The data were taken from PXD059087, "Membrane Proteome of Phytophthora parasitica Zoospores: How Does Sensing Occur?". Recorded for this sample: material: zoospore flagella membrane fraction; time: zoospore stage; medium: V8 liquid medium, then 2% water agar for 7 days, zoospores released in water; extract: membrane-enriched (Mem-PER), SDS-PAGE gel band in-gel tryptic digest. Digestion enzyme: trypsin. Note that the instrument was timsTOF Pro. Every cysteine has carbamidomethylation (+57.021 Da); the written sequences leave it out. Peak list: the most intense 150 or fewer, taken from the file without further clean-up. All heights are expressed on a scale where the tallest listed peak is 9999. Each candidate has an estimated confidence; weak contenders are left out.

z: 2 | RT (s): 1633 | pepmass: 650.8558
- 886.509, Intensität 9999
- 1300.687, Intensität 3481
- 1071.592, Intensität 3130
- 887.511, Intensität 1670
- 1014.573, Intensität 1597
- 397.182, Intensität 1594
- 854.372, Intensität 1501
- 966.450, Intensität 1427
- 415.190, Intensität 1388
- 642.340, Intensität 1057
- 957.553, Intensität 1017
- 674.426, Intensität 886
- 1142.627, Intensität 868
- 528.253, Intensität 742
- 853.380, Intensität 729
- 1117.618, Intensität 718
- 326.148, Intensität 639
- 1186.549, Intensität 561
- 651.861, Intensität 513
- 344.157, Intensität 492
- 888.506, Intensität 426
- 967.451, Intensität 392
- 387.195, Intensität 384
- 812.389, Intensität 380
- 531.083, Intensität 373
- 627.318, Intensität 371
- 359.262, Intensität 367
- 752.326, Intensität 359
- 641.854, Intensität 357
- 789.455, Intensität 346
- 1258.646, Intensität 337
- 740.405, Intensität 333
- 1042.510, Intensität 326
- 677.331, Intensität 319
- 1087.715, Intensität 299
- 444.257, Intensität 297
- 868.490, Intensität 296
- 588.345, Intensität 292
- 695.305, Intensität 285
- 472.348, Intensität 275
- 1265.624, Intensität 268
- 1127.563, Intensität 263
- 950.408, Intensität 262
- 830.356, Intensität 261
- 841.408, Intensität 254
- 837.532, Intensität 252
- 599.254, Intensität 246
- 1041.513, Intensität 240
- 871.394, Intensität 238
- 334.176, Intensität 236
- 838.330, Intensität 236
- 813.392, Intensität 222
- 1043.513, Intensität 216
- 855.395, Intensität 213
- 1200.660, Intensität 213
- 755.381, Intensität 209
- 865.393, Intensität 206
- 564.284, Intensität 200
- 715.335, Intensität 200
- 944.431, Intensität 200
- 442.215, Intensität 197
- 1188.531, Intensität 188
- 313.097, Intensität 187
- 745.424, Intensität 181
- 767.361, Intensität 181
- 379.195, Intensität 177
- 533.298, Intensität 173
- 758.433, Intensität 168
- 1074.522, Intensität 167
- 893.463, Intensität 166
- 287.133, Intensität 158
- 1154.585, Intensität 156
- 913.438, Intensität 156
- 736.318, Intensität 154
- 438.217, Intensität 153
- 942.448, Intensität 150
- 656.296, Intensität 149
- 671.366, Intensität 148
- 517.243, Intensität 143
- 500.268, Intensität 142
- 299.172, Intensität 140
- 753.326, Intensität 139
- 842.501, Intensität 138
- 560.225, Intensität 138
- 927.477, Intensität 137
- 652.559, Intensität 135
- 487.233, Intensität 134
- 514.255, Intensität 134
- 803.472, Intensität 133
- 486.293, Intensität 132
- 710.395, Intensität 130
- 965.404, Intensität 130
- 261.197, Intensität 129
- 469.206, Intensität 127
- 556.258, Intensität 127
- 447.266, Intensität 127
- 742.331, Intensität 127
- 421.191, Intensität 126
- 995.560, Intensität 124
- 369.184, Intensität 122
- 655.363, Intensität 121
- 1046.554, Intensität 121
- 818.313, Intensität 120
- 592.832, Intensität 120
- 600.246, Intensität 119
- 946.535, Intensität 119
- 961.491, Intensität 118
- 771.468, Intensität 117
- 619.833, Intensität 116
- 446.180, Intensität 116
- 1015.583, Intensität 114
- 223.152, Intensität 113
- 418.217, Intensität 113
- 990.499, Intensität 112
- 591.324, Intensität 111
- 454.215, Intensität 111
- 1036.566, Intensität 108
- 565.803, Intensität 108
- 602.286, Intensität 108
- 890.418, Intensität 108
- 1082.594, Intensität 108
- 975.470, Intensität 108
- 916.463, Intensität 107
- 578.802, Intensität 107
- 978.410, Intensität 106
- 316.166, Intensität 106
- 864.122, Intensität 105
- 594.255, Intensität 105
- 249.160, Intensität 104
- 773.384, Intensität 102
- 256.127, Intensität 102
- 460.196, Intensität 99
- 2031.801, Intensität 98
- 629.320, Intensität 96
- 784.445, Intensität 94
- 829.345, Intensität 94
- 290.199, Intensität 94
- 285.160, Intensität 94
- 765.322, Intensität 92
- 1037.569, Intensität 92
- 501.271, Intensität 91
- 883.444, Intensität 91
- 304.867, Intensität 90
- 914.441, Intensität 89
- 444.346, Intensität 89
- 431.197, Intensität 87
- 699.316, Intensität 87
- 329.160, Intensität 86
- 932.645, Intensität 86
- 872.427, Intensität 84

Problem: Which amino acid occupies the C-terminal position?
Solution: Lysine (K).

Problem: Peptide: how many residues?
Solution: 14 amino acid residues.

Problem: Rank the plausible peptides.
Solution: TGAGGAPDMAIVIK (very high)

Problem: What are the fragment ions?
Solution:
* 287.133 = b4
* 326.148 = b5-H2O
* 344.157 = b5
* 359.262 = y3
* 397.182 = b6-H2O
* 415.190 = b6
* 431.197 = int(DMAI)
* 472.348 = y4
* 528.253 = int(PDMAI)
* 591.324 = y13-H2O++
* 627.318 = int(PDMAIV)
* 641.854 = parent-H2O++
* 642.340 = parent-NH3++
* 674.426 = y6
* 789.455 = y7
* 829.345 = b10
* 868.490 = y8-H2O
* 886.509 = y8
* 887.511 = y8 isotope
* 914.441 = a11
* 942.448 = b11
* 957.553 = y9
* 1014.573 = y10
* 1015.583 = y10 isotope
* 1041.513 = b12
* 1071.592 = y11
* 1142.627 = y12
* 1154.585 = b13
* 1300.687 = parent

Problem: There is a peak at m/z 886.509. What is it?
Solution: mz=886.509; ion=y8; description=the last 8 residues (PDMAIVIK), charge 1+

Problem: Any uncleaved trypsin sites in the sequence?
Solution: No, none.

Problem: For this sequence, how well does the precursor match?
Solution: The error is +8.7 ppm, given a calculated m/z of 650.8501.